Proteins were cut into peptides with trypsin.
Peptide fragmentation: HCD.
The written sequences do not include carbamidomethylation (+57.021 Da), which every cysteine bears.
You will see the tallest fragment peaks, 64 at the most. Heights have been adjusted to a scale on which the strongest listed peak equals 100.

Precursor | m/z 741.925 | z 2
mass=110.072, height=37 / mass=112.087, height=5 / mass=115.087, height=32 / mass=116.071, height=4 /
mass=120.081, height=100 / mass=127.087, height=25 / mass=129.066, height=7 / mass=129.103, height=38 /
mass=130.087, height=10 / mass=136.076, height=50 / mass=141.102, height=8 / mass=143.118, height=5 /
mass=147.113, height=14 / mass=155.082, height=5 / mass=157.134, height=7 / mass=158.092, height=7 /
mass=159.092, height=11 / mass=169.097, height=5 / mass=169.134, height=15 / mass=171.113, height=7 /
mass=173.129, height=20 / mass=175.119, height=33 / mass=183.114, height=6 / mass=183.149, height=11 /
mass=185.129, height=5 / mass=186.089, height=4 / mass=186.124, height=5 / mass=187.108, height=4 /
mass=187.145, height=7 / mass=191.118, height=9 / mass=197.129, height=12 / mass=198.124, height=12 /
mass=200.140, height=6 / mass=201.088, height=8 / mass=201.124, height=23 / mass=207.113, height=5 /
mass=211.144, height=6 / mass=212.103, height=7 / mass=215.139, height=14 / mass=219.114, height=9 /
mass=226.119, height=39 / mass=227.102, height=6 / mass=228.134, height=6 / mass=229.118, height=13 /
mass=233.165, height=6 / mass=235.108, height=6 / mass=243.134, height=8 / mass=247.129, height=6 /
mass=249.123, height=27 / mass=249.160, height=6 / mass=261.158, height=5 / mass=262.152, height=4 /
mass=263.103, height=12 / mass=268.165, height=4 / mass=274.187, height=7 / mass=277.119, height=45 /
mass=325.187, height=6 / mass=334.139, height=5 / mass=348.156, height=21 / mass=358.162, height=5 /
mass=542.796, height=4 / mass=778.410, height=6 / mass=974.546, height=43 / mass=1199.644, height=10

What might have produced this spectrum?
LGIPQPVQFLQSR
Confidence: 99%

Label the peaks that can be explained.
- imm(F), 120.081
- y(8), 974.546
- y(1), 175.119
- y(10), 1199.644
- b(2), 171.113
- y(1)-NH3, 158.092
- y(6), 778.410
- internal QPV, 325.187
- a(2), 143.118
- imm(R-NH3), 112.087
- y(2), 262.152
- internal GIP, 268.165
- y(9)-H2O²⁺, 542.796

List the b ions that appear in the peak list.
b2.

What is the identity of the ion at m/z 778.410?
The peak at m/z 778.410 comes from y(6), that is, the last 6 residues (QFLQSR), charge 1+.